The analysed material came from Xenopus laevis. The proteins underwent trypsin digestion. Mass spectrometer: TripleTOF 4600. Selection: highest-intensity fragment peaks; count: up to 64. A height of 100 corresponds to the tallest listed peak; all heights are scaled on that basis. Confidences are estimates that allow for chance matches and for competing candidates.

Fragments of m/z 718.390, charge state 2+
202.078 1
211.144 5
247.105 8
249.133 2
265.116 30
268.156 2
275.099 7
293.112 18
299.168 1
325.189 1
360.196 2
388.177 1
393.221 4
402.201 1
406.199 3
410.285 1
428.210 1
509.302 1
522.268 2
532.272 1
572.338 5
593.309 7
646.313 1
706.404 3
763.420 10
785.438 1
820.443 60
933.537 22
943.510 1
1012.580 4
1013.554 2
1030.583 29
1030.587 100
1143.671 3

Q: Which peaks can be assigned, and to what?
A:
y3 +FAR: 393.22
y4 +E: 522.27
y5 +A: 593.31
y6 +L: 706.40
y7 +G: 763.42
y8 +G: 820.44
y9 +I: 933.54
y10 +P: 1030.58
y11 +L: 1143.67
y11++: 572.34
b2 +EY: 293.11
b3 +L: 406.20
y8-NH3++: 402.20
y10-H2O: 1012.58
y10-NH3: 1013.55
b2-H2O: 275.10
a2: 265.12
PIGG internal: 325.19

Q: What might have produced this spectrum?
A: {"EYLPIGGLAEFAR": 0.99}

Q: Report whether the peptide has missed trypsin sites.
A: Count: 0.